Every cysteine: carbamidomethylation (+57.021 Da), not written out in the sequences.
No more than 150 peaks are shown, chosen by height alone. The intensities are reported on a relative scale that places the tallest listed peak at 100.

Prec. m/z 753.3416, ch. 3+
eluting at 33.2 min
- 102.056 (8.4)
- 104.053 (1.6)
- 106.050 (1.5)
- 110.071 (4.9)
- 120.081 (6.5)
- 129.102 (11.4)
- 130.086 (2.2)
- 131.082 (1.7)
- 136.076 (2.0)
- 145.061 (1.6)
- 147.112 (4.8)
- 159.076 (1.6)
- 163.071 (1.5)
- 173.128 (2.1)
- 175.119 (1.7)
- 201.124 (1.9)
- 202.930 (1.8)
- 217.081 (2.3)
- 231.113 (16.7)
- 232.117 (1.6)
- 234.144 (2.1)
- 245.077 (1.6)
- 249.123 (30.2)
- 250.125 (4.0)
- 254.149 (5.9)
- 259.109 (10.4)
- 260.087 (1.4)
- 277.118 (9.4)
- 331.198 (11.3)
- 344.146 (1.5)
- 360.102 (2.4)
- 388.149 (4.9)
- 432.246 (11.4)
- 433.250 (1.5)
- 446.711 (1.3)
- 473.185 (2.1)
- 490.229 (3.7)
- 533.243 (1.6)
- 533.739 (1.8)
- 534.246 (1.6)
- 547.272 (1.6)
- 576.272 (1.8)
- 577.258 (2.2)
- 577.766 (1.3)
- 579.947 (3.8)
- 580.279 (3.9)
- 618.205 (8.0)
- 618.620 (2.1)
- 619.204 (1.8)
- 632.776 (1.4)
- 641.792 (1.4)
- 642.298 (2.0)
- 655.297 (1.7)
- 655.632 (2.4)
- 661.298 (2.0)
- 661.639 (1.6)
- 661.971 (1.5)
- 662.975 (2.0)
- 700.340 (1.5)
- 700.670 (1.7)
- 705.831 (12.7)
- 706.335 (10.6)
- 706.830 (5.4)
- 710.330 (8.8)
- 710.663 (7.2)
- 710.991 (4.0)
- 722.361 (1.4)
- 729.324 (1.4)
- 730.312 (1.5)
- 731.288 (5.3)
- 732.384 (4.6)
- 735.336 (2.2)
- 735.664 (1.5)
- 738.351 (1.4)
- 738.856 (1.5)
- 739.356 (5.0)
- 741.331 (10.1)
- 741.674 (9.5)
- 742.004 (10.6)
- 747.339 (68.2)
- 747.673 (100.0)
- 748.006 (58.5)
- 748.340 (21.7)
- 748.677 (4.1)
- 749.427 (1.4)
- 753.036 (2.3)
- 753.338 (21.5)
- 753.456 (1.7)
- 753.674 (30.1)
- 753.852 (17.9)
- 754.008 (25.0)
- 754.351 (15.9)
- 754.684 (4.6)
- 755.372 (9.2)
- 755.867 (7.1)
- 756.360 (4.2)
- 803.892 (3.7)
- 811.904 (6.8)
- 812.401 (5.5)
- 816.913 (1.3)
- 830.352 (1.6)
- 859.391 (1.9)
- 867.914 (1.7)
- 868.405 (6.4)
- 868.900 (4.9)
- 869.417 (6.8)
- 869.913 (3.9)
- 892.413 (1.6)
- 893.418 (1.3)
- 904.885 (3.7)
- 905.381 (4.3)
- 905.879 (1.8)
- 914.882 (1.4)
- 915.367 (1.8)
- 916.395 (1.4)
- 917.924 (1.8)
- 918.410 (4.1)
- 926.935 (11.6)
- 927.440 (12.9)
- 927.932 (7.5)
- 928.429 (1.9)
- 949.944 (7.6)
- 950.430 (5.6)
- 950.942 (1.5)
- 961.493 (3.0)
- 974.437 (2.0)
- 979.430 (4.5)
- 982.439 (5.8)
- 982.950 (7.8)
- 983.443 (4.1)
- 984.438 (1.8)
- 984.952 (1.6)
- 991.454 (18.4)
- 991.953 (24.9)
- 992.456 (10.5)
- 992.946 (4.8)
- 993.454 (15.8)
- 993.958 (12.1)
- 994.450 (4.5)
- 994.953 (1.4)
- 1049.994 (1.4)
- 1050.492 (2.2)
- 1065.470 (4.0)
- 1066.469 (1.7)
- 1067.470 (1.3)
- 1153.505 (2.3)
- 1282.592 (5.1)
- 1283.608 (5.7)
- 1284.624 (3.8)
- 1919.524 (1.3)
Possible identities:
1. EFEDDLVKESSSCGKDTPSK | 0.99
Molecular formula: C93H148N24O39S
Calculated mass: 2257.0056 Da
Organism: Homo sapiens
Precursor neutral mass: 2257.003 Da
Peak identities: a1 (102.056) | F immonium (120.081) | y1-H2O (129.102) | y1-NH3 (130.086) | y1 (147.112) | ES internal (217.081) | y2 (234.144) | ED internal (245.077) | a2 (249.123) | a2 isotope (250.125) | b2-H2O (259.109) | b2 (277.118) | y3 (331.198) | DDL internal (344.146) | EDD internal (360.102) | b3-H2O (388.149) | y4 (432.246) | y4 isotope (433.250) | y8(2+) (446.711) | EDDL internal (473.185) | y9(2+) (490.229) | y10(2+) (533.739) | y5 (547.272) | y11(2+) (577.258) | b5-H2O (618.205) | b5-H2O isotope (619.204) | y12-H2O(2+) (632.776) | y12(2+) (641.792) | y12(2+) isotope (642.298) | y13(2+) (705.831) | y13(2+) isotope (706.335) | y19(3+) (710.330) | y19(3+) isotope (710.663) | y19(3+) 2nd isotope (710.991) | b6-H2O (731.288) | y7 (732.384) | p-H2O(3+) (747.339) | p-H2O(3+) isotope (747.673) | p-H2O(3+) 2nd isotope (748.006) | p-H2O(3+) 3rd isotope (748.340) | p(3+) (753.338) | p(3+) isotope (753.674) | p(3+) 2nd isotope (754.008) | y14(2+) (755.372) | y14(2+) isotope (755.867) | y15(2+) (811.904) | y15(2+) isotope (812.401) | b7-H2O (830.352) | y16(2+) (869.417) | y16(2+) isotope (869.913) | y8 (892.413) | y8 isotope (893.418) | b16-H2O(2+) (904.885) | b16-H2O(2+) isotope (905.381) | b16-H2O(2+) 2nd isotope (905.879) | y17-H2O(2+) (917.924) | y17-NH3(2+) (918.410) | y17(2+) (926.935) | y17(2+) isotope (927.440) | y9 (979.430) | y18-H2O(2+) (982.439) | y18-NH3(2+) (982.950) | y18-NH3(2+) isotope (983.443) | y18(2+) (991.454) | y18(2+) isotope (991.953) | y18(2+) 2nd isotope (992.456) | y11 (1153.505)

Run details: Sample species: Homo sapiens. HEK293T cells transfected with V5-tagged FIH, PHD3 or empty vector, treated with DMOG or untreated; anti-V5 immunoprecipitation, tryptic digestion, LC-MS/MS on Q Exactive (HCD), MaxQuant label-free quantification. Sample conditions: strain: HEK293T; medium: DMEM with 10% fetal calf serum and 2 mM glutamine; method: Q Exactive, HCD, label-free. The digestion used trypsin. Fragmentation by HCD.